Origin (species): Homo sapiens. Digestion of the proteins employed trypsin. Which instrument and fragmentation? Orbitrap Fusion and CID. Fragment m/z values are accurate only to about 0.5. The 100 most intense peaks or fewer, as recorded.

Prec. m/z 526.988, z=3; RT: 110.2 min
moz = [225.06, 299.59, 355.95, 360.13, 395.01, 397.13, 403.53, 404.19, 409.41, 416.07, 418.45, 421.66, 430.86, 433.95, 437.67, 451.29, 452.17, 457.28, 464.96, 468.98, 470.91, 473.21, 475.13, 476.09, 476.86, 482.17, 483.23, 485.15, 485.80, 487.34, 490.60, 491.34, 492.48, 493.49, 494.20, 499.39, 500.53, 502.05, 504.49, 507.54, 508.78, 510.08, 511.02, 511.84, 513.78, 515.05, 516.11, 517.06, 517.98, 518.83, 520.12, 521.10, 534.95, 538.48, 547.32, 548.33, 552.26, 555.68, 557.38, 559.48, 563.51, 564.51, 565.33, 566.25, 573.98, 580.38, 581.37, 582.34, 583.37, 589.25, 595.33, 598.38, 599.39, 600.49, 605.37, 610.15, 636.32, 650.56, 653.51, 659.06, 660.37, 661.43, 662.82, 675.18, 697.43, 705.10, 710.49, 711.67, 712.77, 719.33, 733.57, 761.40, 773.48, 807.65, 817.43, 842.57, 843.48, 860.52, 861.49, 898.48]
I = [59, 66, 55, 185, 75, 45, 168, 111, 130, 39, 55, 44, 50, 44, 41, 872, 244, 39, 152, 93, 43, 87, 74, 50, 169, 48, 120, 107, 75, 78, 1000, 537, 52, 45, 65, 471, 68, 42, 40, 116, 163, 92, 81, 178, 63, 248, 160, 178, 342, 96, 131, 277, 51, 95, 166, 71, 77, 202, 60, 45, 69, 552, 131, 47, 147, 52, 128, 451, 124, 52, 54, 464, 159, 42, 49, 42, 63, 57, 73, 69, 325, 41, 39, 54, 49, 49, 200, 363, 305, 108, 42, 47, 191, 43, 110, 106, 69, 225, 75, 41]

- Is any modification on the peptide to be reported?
  Yes. On the peptide: a TMTpro tag on the N-terminus and a TMTpro tag on K8.

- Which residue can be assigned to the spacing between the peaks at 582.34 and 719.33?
  Here the gap is 136.99, a match for histidine (H) with its residue mass of 137.06.

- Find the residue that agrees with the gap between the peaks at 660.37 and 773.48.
  The distance between the peaks is 113.11, which fits the residue mass of leucine or isoleucine (L/I), 113.08.

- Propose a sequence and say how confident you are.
  (tmtpro)-IEIISHMK(tmtpro) 99%

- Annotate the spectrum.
  404.19 y_4²⁺, 451.29 y_1, 452.17 y_1 isotope, 499.39 b_6²⁺, 517.06 y_6²⁺, 521.10 precursor-H2O³⁺, 547.32 b_2, 548.33 b_2 isotope, 581.37 y_7²⁺, 582.34 y_2, 583.37 y_2 isotope, 660.37 b_3, 661.43 b_3 isotope, 719.33 y_3, 773.48 b_4, 860.52 b_5, 861.49 b_5 isotope